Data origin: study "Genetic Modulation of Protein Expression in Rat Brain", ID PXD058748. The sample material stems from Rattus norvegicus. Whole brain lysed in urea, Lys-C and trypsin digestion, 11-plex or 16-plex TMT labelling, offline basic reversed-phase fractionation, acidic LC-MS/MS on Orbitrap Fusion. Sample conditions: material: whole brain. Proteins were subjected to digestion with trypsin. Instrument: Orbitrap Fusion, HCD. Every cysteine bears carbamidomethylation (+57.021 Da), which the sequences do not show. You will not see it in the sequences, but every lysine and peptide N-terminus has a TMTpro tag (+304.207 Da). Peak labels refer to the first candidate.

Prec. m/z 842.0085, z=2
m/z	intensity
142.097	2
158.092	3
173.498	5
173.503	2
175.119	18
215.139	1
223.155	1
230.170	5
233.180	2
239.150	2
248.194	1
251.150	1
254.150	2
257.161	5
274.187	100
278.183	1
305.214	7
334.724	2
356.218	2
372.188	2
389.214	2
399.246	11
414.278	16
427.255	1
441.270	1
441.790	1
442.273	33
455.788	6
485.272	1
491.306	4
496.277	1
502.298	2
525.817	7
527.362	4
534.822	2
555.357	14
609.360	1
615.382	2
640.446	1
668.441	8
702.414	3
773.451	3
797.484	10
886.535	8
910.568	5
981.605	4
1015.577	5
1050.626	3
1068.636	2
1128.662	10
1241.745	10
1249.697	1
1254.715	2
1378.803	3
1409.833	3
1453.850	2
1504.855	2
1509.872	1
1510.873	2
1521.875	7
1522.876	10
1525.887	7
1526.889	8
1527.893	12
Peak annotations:
y1 +R: 175.119
y2 +V: 274.187
y3 +D: 389.214
y4 +L: 502.298
y5 +I: 615.382
y6 +S: 702.414
y7 +A: 773.451
y8 +L: 886.535
y9 +E: 1015.577
y10 +L: 1128.662
y11 +I: 1241.745
b1 +H: 442.273
b2 +I: 555.357
b3 +L: 668.441
b4 +E: 797.484
b5 +L: 910.568
b6 +A: 981.605
b6++: 491.306
b7 +S: 1068.636
b7++: 534.822
b10 +ILD: 1409.833
y1-NH3: 158.092
y2-NH3: 257.161
y3-NH3: 372.188
y4-NH3: 485.272
b7-H2O: 1050.626
b7-H2O++: 525.817
a1: 414.278
a2: 527.362
a3: 640.446
ILE internal: 356.218
LELA internal: 427.255
ILDV internal: 441.270
cleaved tag: 305.214
Sequence: HILELASILDVR
Match confidence: 0.99
Calculated monoisotopic mass: 1682.0051 Da
Explained intensity: 74%
Protein match: Protein SCAI (Scai, A0A8I6GB80)
Protein positions: 585-596
Species: Rattus norvegicus
Precursor neutral mass: 1682.002 Da